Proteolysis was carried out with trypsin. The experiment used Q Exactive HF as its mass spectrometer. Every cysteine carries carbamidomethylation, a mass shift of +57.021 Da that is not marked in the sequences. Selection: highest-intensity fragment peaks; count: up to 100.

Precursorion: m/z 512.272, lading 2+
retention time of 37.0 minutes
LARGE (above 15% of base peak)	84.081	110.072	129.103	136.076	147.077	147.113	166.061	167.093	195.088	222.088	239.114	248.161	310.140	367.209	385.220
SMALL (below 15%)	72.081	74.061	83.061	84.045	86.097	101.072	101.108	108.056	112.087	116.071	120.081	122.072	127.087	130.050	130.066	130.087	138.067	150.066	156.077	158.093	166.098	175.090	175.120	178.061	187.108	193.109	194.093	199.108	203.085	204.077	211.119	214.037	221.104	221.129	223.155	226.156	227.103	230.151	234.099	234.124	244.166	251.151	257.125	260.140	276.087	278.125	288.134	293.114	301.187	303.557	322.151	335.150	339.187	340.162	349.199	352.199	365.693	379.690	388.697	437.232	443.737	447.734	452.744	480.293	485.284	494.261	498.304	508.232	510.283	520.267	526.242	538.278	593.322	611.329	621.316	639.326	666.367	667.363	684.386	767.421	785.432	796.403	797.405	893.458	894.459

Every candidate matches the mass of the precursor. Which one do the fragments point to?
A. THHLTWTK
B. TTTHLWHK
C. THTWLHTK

The answer is THTWLHTK, option C. Ion matches (b and y): 5 for A, 1 for B and 11 for C.

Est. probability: 0.99
Fragment ions: 110.072 H immonium; 239.114 b2; 84.081 K-NH3 immonium; 129.103 y1-H2O; 248.161 y2; 367.209 y3-H2O; 385.220 y3; 147.113 y1; 86.097 L/I immonium; 221.104 b2-H2O; 211.119 a2; 130.087 y1-NH3; 785.432 y6; 251.151 internal-LH; 340.162 b3; 538.278 internal-HTWL; 621.316 b5-H2O; 452.744 y7-H2O^2; 288.134 internal-TW; 639.326 b5; 498.304 y4; 74.061 a1; 230.151 y2-H2O; 322.151 b3-H2O; 767.421 y6-H2O; 437.232 internal-WLH; 667.363 y5-NH3; 379.690 b6-H2O^2; 101.108 K immonium; 684.386 y5; 223.155 internal-LH-CO; 352.199 internal-LHT; 480.293 y4-H2O; 508.232 b4-H2O; 611.329 a5; 666.367 y5-H2O; 526.242 b4; 388.697 b6^2; 260.140 internal-TW-CO